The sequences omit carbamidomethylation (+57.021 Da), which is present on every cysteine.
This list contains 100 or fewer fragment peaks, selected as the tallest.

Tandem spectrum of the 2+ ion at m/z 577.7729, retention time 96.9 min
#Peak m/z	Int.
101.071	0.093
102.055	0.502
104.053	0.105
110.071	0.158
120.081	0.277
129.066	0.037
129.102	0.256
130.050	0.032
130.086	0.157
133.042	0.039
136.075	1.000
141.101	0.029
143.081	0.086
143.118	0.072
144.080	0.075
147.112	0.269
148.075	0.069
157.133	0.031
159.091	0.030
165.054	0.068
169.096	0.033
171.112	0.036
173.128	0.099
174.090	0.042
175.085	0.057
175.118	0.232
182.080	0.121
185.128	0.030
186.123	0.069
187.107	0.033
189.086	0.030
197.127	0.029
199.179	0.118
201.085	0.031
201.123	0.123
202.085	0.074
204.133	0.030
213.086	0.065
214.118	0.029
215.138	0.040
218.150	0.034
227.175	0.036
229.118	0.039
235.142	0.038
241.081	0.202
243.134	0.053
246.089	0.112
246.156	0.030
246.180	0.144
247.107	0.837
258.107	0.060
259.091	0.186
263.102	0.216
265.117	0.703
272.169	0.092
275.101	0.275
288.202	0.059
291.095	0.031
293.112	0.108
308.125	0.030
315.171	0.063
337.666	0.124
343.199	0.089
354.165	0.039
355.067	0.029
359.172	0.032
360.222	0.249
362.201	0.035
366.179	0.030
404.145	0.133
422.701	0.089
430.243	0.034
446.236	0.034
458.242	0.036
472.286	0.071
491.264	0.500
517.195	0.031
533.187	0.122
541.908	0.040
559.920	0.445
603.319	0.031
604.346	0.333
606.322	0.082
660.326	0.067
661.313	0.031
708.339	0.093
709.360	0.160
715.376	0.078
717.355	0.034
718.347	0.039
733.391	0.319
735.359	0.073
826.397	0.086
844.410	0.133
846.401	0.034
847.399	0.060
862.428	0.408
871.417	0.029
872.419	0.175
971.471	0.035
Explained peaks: {"147.112": "y1 +K", "246.180": "y2 +V", "360.222": "y3 +N", "491.264": "y4 +M", "604.346": "y5 +L", "733.391": "y6 +E", "862.428": "y7 +Q[Deamidated]", "293.112": "b2 +EY", "129.102": "y1-H2O", "130.086": "y1-NH3", "343.199": "y3-NH3", "715.376": "y6-H2O", "275.101": "b2-H2O", "404.145": "b3-H2O", "533.187": "b4-H2O", "102.055": "a1", "265.117": "a2", "186.123": "internal NV-CO", "214.118": "internal NV", "215.138": "internal EL-CO", "241.081": "internal Q[Deamidated]E-H2O", "243.134": "internal EL", "246.089": "internal MN", "259.091": "internal Q[Deamidated]E", "359.172": "internal LMN", "458.242": "internal LMNV", "104.053": "immonium M", "136.075": "immonium Y"}
Leading candidate: EYQ[Deamidated]ELMNVK (very high, 99%)
Chemical formula: C50H79N11O18S
Theoretical neutral mass: 1153.5325 Da
Matched intensity: 52%
Bond coverage: 7 of 8
Precursor neutral mass: 1153.531 Da

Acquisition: Sample: Homo sapiens. The sample: material: colorectal tissue, microdissected cells (FFPE); clinical group: cancer. The protease used was trypsin. Tandem mass spectra were obtained by HCD.